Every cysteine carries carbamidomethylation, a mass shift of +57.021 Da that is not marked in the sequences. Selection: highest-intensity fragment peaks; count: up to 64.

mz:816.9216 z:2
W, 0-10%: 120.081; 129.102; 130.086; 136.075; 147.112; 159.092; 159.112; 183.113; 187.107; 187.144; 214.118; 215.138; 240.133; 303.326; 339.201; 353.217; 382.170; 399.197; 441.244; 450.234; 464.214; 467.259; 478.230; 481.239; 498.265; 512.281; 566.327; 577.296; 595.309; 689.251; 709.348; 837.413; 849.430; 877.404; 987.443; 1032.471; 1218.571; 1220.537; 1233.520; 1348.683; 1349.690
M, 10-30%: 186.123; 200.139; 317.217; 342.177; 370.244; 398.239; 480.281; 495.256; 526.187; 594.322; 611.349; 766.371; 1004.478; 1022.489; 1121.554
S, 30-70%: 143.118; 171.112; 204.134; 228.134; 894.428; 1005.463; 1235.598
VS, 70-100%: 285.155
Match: GINININGAGNDYIGK
Assignment confidence: 0.50
Alternatives: GININLNGAGNDYIGK (0.50)
Precursor neutral mass: 1631.829 Da
Peak assignments, assuming the first: y1-H2O at 129.102, y1-NH3 at 130.086, Imm-Y at 136.075, a2 at 143.118, y1 at 147.112, b2 at 171.112, y2-H2O at 186.123, y2-NH3 at 187.107, int IN-CO at 200.139, y2 at 204.134, int IN at 228.134, b3 at 285.155, y3 at 317.217, int NIN at 342.177, a4 at 370.244, b4 at 398.239, int NING at 399.197, y4 at 480.281, b5-NH3 at 495.256, b5 at 512.281, y5-H2O at 577.296, y5 at 595.309, y6 at 709.348, y7 at 766.371, y8 at 837.413, y9-NH3 at 877.404, y9 at 894.428, y11 at 1121.554, y12-NH3 at 1218.571, y12 at 1235.598, y13 at 1348.683, y13 isotope at 1349.690

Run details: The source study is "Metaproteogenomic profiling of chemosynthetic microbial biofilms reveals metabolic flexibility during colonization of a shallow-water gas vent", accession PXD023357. Conditions of this sample: organism: microbial mat metagenome (Epsilon- and Gammaproteobacteria); material: filamentous microbial biofilm; setting: shallow-water marine gas vent, about 3 m depth; extract: total protein, Laemmli buffer and urea, in-gel trypsin digest; method: label-free nanoLC-MS/MS, C18, Q Exactive HF, data-dependent acquisition. Proteolysis was carried out with trypsin.